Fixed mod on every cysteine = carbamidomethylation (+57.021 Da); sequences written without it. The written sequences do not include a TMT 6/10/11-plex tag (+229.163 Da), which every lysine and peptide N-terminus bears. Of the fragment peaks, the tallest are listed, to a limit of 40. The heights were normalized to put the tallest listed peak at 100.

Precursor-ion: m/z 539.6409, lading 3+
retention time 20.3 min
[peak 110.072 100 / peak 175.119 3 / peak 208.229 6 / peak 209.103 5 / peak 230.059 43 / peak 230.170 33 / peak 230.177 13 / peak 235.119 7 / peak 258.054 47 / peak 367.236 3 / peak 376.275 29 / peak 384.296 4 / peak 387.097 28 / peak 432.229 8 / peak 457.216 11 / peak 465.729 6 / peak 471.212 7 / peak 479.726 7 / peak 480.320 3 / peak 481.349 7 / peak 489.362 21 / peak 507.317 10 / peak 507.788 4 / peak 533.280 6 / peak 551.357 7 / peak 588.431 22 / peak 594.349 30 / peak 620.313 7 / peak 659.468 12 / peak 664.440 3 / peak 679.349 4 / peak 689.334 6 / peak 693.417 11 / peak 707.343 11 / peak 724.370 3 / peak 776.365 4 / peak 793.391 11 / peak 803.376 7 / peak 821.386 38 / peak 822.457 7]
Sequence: SDTSSNHAVLK (firm)
Calculated monoisotopic mass: 1615.8935 Da
Matched intensity: 56%
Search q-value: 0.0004
Organism: Homo sapiens
Measured neutral mass: 1615.901 Da
Order taken from the database: S1-D2
Fragment assignments: 110.072 = imm. H | 209.103 = internal HA | 230.170 = tag ion | 376.275 = y1 | 432.229 = b2 | 471.212 = b7-17^2+ | 479.726 = b7^2+ | 489.362 = y2 | 533.280 = b3 | 588.431 = y3 | 620.313 = b4 | 659.468 = y4 | 679.349 = a5 | 689.334 = b5-18 | 707.343 = b5 | 793.391 = a6 | 803.376 = b6-18 | 821.386 = b6

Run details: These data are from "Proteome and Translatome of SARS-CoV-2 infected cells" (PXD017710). The sample material stems from Homo sapiens. Sample details: run type: fraction series; material: cells; fraction: 7. The protease here was trypsin. Instrument used: Q Exactive HF. Fragmentation used: HCD.